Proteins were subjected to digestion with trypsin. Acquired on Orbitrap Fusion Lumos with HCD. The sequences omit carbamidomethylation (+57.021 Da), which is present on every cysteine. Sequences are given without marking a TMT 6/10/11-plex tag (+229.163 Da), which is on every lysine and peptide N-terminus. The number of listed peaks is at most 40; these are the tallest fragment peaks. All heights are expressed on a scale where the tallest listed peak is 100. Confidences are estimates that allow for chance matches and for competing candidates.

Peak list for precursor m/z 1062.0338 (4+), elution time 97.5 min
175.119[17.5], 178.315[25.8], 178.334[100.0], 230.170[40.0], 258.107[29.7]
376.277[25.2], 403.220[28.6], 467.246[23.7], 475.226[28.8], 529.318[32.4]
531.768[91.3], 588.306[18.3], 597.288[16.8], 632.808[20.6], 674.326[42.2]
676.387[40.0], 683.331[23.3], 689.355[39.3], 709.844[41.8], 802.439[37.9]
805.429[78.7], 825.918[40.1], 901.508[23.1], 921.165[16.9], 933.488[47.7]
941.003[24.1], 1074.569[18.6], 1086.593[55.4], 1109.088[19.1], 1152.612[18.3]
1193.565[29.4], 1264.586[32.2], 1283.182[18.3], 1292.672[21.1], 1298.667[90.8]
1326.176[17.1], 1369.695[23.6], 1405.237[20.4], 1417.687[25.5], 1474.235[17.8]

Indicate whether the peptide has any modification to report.
Negative.

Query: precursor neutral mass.
M = (m/z − 1.00728) × 4 = 4244.106 Da.

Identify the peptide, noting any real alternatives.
{"ALDFEQEMATAASSSSLEKSYELPDGQVITIGNER": "very strong"}

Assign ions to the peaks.
y1	175.119
y4	475.226
y5	588.306
y6	689.355
y7	802.439
y8	901.508
y10	1086.593
y12	1298.667
y17^2	1074.569
y22^2	1326.176
y23^2	1369.695
y24^2	1405.237
b3	529.318
b4	676.387
b5	805.429
b6	933.488
b8	1193.565
b9	1264.586
b22^2	1417.687
b23^2	1474.235
int. EQ	258.107
whole tag	230.170